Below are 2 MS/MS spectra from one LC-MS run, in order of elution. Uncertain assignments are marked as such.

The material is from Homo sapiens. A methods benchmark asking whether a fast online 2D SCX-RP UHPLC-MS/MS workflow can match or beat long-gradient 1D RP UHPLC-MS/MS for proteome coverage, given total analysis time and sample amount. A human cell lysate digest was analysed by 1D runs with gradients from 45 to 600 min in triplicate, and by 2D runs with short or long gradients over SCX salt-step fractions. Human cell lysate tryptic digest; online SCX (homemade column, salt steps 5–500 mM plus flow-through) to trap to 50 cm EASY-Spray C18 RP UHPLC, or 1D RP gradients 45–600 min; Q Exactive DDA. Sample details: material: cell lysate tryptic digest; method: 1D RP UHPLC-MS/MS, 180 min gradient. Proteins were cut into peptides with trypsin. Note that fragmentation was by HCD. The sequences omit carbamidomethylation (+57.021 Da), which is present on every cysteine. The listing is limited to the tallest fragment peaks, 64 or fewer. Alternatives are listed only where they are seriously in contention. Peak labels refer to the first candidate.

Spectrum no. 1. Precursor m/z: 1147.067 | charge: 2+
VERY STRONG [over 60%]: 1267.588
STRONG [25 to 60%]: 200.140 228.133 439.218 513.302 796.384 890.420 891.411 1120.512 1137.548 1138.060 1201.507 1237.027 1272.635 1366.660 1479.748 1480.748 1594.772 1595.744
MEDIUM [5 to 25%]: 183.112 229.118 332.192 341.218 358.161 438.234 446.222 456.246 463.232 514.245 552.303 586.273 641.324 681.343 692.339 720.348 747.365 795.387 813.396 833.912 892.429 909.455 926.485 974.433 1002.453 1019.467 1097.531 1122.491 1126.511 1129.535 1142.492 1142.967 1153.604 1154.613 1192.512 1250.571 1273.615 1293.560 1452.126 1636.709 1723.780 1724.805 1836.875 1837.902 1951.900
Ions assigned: y3 +ANK = 332.192, y4 +M = 463.232, y6 +HF = 747.365, y8 +GS = 891.411, y9 +Q = 1019.467, y10 +T = 1120.512, y11 +F = 1267.588, y12 +V = 1366.660, y13 +L = 1479.748, y14 +D = 1594.772, y15 +E = 1723.780, y16 +L = 1836.875, y17 +D = 1951.900, b2 +QV = 228.133, b3 +L = 341.218, b4 +D = 456.246, b7 +LED = 813.396, b8 +L = 926.485, y9-17 = 1002.453, y11-17 = 1250.571, b4-18 = 438.234, b4-17 = 439.218, b5-17 = 552.303, b6-17 = 681.343, b7-18 = 795.387, b7-17 = 796.384, b8-17 = 909.455, b10-18 = 1154.613, a2 = 200.140, parent-18(2+) = 1137.548, parent-17(2+) = 1138.060, internal LD = 229.118, internal DLE = 358.161, y13+i = 1480.748
Suggested sequence: QVLDLEDLVFTQGSHFMANK via the M+1 peak - 0.90
Protein's organism: Homo sapiens

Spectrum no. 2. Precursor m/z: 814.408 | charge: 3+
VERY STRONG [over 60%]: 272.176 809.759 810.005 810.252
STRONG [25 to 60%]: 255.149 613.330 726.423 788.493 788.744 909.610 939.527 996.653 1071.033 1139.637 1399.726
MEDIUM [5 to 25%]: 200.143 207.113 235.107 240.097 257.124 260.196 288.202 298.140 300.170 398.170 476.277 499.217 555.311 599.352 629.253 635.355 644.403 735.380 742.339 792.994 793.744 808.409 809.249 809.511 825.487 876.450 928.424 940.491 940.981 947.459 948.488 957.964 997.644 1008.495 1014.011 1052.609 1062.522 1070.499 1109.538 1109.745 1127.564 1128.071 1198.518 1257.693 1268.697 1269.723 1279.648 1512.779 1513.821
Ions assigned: y2 +LK = 260.196, y4 +SE = 476.277, y5 +H = 613.330, y6 +L = 726.423, y7 +V = 825.487, y8 +N = 939.527, y9 +L = 1052.609, y10 +S = 1139.637, y11 +E = 1268.697, y12 +M = 1399.726, y13 +I = 1512.779, y18(2+) = 1071.033, y19(2+) +L = 1127.564, b2 +WL = 300.170, b7 = 928.424, y15-17(2+) = 876.450, y16-17(2+) = 940.491, y18-17(2+) = 1062.522, a2 = 272.176, parent-17(3+) = 808.409, y19(2+)+i = 1128.071
Suggested sequence: WLDEQQQIMESLNVLHSELK via the M+1 peak - 0.60; or WLDEQQ(deam)QIMESLNVLHSELK - 0.10; or WLDEQQQ(deam)IMESLNVLHSELK - 0.10; or WLDEQ(deam)QQIMESLNVLHSELK - 0.10
Protein's organism: Homo sapiens